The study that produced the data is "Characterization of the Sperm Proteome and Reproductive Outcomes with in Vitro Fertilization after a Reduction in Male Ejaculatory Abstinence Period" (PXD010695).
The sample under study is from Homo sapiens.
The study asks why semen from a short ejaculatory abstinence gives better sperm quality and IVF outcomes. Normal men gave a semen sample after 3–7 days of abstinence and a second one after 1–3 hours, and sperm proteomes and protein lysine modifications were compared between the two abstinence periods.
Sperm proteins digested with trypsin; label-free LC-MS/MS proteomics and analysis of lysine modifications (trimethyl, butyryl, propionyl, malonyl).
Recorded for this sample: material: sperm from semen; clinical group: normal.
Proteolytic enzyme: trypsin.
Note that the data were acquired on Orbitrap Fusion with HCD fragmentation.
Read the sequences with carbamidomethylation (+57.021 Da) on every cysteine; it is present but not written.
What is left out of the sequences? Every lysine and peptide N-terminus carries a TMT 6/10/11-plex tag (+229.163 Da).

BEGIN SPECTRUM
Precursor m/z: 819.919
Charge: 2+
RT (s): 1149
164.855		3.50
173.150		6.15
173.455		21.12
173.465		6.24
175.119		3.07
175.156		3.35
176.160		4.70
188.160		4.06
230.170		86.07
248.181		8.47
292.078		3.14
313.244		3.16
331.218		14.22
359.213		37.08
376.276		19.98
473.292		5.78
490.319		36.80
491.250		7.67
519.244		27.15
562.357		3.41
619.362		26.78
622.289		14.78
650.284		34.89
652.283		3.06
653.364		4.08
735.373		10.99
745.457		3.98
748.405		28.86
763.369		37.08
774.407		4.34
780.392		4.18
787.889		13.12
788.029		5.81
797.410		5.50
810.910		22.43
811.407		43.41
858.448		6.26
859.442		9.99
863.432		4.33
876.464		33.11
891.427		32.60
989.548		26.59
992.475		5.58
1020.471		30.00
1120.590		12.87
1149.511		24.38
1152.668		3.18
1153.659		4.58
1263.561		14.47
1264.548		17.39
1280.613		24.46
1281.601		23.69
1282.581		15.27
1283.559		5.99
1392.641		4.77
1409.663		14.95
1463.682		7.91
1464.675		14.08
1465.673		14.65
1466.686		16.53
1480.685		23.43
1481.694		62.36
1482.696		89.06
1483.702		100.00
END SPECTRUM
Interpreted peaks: 230.17 = tag ion; 292.08 = internal CM; 331.22 = a1; 359.21 = b1; 376.28 = y1; 473.29 = y2-17; 490.32 = y2; 491.25 = a2; 519.24 = b2; 619.36 = y3; 622.29 = a3; 650.28 = b3; 735.37 = a4; 748.41 = y4; 763.37 = b4; 810.91 = prec-18(2+); 811.41 = prec-17(2+); 858.45 = y5-18; 859.44 = y5-17; 863.43 = a5; 876.46 = y5; 891.43 = b5; 989.55 = y6; 992.48 = a6; 1020.47 = b6; 1120.59 = y7; 1149.51 = b7; 1263.56 = b8; 1280.61 = y8
Interpretation: ECMLQEENK (high, 99%)
Elemental formula: C62[13C]8H117N15[15N]2O23S2
Calculated monoisotopic mass: 1637.8159 Da
Explained intensity: 56%
Bond coverage: 8 of 8
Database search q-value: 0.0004
From protein: Protein chibby homolog 2 (CBY2, Q8NA61)
Position in protein: 165-173
Precursor neutral mass: 1637.823 Da
Order not fixed by the main ion series: none